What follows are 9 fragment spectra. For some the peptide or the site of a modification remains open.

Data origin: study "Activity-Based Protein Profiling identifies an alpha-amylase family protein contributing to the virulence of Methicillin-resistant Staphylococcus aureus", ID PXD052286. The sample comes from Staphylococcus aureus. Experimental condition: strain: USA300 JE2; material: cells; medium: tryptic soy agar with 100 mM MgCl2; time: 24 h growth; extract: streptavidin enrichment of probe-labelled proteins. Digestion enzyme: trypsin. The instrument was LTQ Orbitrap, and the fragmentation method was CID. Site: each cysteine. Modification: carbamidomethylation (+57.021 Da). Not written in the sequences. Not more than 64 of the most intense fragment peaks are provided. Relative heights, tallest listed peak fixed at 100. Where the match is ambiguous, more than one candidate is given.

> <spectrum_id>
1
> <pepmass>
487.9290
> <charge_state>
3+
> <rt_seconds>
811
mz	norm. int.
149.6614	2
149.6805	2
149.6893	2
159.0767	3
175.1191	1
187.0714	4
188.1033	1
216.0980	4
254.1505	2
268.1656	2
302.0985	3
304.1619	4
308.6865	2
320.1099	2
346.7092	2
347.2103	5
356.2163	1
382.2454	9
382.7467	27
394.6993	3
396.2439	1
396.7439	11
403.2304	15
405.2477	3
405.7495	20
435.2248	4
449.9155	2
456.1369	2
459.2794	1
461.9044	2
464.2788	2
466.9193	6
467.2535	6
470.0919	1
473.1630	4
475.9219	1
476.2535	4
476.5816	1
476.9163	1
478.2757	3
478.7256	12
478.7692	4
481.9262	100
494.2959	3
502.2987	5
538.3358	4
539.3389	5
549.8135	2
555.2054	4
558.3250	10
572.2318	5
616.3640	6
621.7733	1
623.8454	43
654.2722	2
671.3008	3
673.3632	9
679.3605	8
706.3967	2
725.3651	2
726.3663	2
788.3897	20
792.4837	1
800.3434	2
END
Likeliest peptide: NTMQAATKPGITTK
Estimated confidence: probable
Ions assigned:
  616.36 y_6
  308.69 y_6++
  494.30 y_10++
  558.33 y_11++
  623.85 y_12++
  449.92 y_13+++
  216.10 b_2
  549.81 y_11-NH3++
  188.10 a_2
  481.93 precursor-H2O+++
  268.17 internal-PGI

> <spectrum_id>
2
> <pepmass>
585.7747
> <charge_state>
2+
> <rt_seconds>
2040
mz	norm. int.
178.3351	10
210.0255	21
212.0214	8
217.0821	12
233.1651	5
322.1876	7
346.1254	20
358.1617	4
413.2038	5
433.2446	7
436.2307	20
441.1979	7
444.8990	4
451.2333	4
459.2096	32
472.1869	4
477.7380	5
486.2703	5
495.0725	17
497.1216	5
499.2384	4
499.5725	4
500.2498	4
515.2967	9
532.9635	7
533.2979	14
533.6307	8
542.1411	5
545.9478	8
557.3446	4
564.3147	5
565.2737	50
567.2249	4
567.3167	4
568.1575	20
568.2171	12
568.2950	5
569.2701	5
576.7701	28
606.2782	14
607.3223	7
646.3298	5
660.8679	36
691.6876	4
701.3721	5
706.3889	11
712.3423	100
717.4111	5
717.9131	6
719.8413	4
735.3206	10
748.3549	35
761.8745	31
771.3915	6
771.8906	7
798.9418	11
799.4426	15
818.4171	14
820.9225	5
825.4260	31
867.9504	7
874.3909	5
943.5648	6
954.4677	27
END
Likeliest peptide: TDELFENFR
Estimated confidence: confident
Ions assigned:
  322.19 y_2
  436.23 y_3
  565.27 y_4
  712.34 y_5
  825.43 y_6
  954.47 y_7
  477.74 y_7++
  217.08 b_2
  346.13 b_3
  459.21 b_4
  606.28 b_5
  735.32 b_6
  441.20 b_4-H2O
  576.77 precursor-H2O++
  358.16 internal-DEL

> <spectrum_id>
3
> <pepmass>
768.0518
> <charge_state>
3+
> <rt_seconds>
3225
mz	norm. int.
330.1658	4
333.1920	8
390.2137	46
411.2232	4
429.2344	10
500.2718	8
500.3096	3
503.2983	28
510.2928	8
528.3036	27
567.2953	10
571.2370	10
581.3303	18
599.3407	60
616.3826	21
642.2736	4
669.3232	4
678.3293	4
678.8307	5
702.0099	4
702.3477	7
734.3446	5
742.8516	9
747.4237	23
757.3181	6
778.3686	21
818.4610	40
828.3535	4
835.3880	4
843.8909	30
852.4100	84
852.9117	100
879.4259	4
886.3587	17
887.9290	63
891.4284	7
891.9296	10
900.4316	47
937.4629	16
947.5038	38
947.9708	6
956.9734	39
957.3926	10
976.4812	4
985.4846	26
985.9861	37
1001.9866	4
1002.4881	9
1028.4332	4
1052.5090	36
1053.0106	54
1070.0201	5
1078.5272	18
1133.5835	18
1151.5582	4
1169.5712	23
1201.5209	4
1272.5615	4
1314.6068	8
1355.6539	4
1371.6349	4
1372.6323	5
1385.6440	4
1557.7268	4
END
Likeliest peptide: VVTEVAPTDEQWEAMLLGWK
Estimated confidence: confident
Ions assigned:
  333.19 y_2
  390.21 y_3
  503.30 y_4
  616.38 y_5
  747.42 y_6
  818.46 y_7
  947.50 y_8
  1133.58 y_9
  567.30 y_9++
  852.41 y_14++
  887.93 y_15++
  937.46 y_16++
  1001.99 y_17++
  1052.51 y_18++
  702.01 y_18+++
  429.23 b_4
  528.30 b_5
  599.34 b_6
  1169.57 b_11
  1355.65 b_12
  843.89 y_14-NH3++
  411.22 b_4-H2O
  510.29 b_5-H2O
  581.33 b_6-H2O
  1151.56 b_11-H2O
  500.31 a_5
  330.17 internal-VTE
  571.24 internal-PTDEQ
  757.32 internal-PTDEQW
  702.35 y_18+++ isotope
  852.91 y_14++ isotope
  1002.49 y_17++ isotope
  1053.01 y_18++ isotope

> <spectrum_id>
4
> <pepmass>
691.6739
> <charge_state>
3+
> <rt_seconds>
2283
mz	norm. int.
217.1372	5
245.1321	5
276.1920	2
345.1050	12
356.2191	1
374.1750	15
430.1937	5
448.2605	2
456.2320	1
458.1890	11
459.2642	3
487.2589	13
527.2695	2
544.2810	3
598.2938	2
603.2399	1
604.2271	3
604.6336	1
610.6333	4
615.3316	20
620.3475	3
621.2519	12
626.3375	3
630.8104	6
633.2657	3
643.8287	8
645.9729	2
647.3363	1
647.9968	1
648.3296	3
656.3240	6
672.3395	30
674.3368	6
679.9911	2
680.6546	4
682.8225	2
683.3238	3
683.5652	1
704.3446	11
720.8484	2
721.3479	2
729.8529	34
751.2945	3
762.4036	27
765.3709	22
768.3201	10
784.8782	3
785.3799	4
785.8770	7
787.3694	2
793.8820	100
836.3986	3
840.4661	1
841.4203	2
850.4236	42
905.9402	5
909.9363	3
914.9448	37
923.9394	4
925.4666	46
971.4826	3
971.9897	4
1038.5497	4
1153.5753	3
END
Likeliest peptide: MLELGADGPSFDTIVASGHR
Estimated confidence: confident
Ions assigned:
  456.23 y_4
  527.27 y_5
  626.34 y_6
  840.47 y_8
  643.83 y_12++
  672.34 y_13++
  729.85 y_14++
  765.37 y_15++
  793.88 y_16++
  850.42 y_17++
  914.94 y_18++
  971.48 y_19++
  648.00 y_19+++
  245.13 b_2
  374.18 b_3
  487.26 b_4
  544.28 b_5
  787.37 b_8
  720.85 y_14-H2O++
  784.88 y_16-H2O++
  841.42 y_17-H2O++
  905.94 y_18-H2O++
  217.14 a_2
  459.26 a_4
  356.22 internal-LEL
  648.33 y_19+++ isotope
  721.35 y_14-H2O++ isotope
  785.38 y_16-H2O++ isotope
  785.88 y_16-H2O++ 2nd isotope
  971.99 y_19++ isotope

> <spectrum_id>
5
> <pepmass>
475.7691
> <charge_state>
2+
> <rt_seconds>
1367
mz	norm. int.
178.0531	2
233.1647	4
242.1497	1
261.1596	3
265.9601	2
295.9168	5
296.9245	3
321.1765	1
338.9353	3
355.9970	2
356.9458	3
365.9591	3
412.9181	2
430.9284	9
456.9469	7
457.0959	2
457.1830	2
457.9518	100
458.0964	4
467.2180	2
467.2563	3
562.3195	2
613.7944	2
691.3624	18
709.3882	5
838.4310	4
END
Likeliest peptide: LQNITSFK
Estimated confidence: possible
Ions assigned:
  709.39 y_6
  242.15 b_2
  467.26 precursor-NH3++

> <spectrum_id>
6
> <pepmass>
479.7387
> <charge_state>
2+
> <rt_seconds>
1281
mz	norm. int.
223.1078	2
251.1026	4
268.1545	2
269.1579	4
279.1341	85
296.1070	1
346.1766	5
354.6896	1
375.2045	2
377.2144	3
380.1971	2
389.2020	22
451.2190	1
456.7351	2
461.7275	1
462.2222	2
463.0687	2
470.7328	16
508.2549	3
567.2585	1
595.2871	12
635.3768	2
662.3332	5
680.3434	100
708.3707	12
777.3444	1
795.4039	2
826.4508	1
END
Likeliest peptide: YSISMTTR
Estimated confidence: confident
Ions assigned:
  377.21 y_3
  508.25 y_4
  595.29 y_5
  708.37 y_6
  354.69 y_6++
  795.40 y_7
  251.10 b_2
  451.22 b_4
  389.20 y_7-H2O++
  346.18 b_3-H2O
  223.11 a_2
  470.73 precursor-H2O++

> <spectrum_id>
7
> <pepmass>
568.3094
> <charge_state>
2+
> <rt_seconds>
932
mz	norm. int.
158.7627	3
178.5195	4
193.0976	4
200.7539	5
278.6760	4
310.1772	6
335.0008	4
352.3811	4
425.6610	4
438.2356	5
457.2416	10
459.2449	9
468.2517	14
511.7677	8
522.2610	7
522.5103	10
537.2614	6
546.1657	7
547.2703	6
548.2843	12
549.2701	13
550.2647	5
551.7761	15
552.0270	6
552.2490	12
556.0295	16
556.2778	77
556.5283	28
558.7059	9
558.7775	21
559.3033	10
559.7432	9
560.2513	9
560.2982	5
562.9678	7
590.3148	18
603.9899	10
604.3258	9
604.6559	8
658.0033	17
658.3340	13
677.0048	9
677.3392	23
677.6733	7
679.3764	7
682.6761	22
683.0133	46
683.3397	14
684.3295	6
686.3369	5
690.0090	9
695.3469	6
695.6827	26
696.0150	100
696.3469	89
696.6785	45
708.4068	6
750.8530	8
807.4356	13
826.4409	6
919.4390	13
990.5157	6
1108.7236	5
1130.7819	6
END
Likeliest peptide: LSQQIQQYK
Estimated confidence: probable
Ions assigned:
  310.18 y_2
  438.24 y_3
  679.38 y_5
  807.44 y_6
  468.25 y_7++
  511.77 y_8++
  457.24 b_4
  826.44 b_7
  548.28 y_4-H2O
  549.27 y_4-NH3
  559.30 precursor-H2O++

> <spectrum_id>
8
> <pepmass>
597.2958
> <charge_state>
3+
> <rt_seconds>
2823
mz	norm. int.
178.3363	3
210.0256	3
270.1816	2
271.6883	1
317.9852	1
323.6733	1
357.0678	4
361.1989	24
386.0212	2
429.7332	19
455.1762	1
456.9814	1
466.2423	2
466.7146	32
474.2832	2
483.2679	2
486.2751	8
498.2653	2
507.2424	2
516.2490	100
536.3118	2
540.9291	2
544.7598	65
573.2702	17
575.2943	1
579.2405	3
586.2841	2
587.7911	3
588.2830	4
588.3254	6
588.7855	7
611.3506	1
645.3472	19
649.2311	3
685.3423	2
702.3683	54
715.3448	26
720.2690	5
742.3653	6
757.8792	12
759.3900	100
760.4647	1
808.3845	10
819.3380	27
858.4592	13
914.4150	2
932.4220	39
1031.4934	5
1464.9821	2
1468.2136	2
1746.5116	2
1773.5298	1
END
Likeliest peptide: MDCEIAVIVGGGNIWR
Estimated confidence: confident
Ions assigned:
  361.20 y_2
  474.28 y_3
  588.33 y_4
  645.35 y_5
  702.37 y_6
  759.39 y_7
  858.46 y_8
  429.73 y_8++
  486.28 y_9++
  649.23 b_5
  720.27 b_6
  819.34 b_7
  932.42 b_8
  1031.49 b_9
  685.34 y_6-NH3
  742.37 y_7-NH3
  914.42 b_8-H2O
  270.18 internal-IVG

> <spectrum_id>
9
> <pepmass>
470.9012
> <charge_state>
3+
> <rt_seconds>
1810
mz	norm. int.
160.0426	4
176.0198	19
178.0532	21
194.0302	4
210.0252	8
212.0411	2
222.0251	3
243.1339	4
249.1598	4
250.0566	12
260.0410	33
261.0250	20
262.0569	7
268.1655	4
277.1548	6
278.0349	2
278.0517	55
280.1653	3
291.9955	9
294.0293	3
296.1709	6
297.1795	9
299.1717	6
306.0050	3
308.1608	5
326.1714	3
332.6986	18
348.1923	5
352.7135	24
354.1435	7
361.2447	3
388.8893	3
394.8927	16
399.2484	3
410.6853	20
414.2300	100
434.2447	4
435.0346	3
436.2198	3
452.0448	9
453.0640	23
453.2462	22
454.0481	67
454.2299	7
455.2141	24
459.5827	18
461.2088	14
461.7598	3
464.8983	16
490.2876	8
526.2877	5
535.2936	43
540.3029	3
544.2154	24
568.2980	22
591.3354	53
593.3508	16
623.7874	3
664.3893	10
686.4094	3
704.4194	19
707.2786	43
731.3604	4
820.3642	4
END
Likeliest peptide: HDFSGYITETLK
Estimated confidence: probable
Ions assigned:
  361.24 y_3
  490.29 y_4
  591.34 y_5
  296.17 y_5++
  704.42 y_6
  352.71 y_6++
  434.24 y_7++
  544.22 b_5
  707.28 b_6
  354.14 b_6++
  820.36 b_7
  410.69 b_7++
  461.21 b_8++
  686.41 y_6-H2O
  623.79 b_11-H2O++
  464.90 precursor-H2O+++